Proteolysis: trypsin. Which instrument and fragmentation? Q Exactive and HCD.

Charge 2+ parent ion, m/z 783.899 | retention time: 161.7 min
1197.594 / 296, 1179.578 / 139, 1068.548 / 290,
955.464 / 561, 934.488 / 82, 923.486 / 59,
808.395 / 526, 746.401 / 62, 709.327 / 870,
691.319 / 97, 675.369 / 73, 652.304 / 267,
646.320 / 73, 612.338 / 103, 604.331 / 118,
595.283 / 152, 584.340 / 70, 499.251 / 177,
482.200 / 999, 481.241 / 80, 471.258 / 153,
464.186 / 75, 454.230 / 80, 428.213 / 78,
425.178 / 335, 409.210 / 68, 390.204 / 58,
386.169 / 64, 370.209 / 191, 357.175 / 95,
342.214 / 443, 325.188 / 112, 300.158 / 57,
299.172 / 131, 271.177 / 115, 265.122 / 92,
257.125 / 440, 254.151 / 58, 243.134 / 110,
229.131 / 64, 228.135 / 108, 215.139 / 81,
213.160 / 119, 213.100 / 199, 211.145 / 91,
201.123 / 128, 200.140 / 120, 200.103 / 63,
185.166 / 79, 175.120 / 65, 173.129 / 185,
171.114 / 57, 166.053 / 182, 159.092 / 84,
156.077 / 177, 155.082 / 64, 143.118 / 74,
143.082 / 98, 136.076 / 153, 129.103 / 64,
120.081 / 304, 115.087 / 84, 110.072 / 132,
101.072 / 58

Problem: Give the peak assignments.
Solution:
156.077 y1
213.100 y2
425.178 y4
482.200 y5
595.283 y6
652.304 y7
709.327 y8
808.395 y9
955.464 y10
1068.548 y11
1197.594 y12
143.082 b2
200.103 b3
257.125 b4
370.209 b5
499.251 b6
612.338 b7
464.186 y5-H2O
691.319 y8-H2O
1179.578 y12-H2O
481.241 b6-H2O
115.087 a2
229.131 a4
342.214 a5
471.258 a6
584.340 a7
143.118 int GI-CO
155.082 int GP
171.114 int GI
215.139 int IE-CO
228.135 int GGI
243.134 int IE
299.172 int AGGI
300.158 int GIE
325.188 int GIGP
357.175 int GGIE
390.204 int ELF
110.072 H immonium
120.081 F immonium

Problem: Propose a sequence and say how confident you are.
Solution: AAGGIELFVGGIGPDGH, probability 99%

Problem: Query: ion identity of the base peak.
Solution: The peak at m/z 482.200 belongs to y5, i.e. the last 5 residues (GPDGH), charge 1+.

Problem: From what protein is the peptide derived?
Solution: Glucosamine-6-phosphate deaminase 1 (GNPDA1, P46926, Homo sapiens), residues 127 to 143; it is shared, with other genes numbering 8.

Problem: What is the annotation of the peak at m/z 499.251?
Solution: At m/z 499.251: b6, corresponding to the first 6 residues (AAGGIE), charge 1+.

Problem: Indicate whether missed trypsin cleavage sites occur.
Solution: The peptide contains none.